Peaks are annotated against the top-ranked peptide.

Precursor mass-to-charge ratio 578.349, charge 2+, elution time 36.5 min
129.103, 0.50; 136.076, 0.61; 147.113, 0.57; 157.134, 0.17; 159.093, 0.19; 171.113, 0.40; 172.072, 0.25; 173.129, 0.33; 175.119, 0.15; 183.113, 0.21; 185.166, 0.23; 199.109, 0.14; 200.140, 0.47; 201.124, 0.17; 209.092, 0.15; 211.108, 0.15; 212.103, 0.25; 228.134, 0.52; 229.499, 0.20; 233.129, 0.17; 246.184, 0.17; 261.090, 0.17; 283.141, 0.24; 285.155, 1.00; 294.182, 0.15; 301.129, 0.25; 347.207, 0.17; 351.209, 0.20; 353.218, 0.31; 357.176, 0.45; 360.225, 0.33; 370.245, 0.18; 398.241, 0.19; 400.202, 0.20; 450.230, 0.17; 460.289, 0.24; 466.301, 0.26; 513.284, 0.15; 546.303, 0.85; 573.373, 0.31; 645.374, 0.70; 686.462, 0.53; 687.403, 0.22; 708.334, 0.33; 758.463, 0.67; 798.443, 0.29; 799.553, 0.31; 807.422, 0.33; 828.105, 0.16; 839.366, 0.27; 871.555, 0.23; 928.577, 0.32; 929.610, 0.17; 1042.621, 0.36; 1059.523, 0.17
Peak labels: 147.113 = y1 +K, 246.184 = y2 +V, 360.225 = y3 +N, 546.303 = y4 +W, 645.374 = y5 +V, 758.463 = y6 +L, 871.555 = y7 +L, 1042.621 = y9 +GN, 171.113 = b2 +LG, 285.155 = b3 +N, 398.241 = b4 +L, 129.103 = y1-H2O, 513.284 = y9-NH3++, 370.245 = a4, 400.202 = internal VWN, 159.093 = immonium W
Rank 1: LGNLLVWNVK
Probability: 99%
PTMs: none; Formula: C55H90N14O13; Bonds covered: 9 of 9

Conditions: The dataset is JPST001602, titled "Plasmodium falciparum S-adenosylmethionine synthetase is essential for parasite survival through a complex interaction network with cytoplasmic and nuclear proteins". Conditions of this sample: organism: Plasmodium falciparum; strain: NF54; extract: streptavidin pull-down of biotinylated proteins; method: nanoLC-MS/MS Orbitrap Exploris 480 DDA positive mode. The digest was prepared with trypsin. These are HCD spectra.